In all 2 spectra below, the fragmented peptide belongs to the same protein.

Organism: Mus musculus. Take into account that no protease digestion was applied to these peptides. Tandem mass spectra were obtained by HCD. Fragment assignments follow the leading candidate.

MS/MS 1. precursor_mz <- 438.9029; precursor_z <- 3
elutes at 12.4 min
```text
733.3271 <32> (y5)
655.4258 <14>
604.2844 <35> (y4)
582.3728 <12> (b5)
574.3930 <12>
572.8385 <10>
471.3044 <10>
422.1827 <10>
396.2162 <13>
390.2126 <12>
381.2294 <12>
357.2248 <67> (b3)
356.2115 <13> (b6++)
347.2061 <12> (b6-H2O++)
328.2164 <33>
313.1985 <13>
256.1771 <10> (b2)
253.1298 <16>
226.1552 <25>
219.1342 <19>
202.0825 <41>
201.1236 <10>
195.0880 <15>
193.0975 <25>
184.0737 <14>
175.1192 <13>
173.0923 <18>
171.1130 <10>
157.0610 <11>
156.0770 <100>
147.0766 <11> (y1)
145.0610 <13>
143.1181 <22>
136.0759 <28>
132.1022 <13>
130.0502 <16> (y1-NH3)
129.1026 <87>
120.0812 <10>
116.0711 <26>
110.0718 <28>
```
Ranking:
1. RVTPKEWRDQ, 99%

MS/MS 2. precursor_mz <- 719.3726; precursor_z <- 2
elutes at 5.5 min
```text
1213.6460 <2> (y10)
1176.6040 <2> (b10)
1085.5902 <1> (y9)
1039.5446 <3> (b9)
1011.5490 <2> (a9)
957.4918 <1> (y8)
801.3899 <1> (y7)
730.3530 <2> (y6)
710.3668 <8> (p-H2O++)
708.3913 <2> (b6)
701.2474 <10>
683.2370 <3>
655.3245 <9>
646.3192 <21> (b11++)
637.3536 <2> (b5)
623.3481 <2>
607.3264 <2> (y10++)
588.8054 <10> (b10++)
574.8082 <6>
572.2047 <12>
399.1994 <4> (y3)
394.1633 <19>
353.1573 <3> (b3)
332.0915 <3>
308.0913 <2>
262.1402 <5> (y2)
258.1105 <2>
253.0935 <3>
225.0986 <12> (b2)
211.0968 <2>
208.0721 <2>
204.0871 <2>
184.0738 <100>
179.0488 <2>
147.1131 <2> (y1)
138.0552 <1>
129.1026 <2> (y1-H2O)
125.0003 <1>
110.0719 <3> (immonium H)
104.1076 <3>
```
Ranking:
1. SHQKRAPSFHDK, 99%

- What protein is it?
  Cytochrome c oxidase subunit 7B, mitochondrial (Cox7b, P56393).

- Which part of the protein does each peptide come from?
  SHQKRAPSFHDK (25-36), RVTPKEWRDQ (71-80).

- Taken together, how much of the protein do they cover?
  22 of 80 amino acid residues (28%).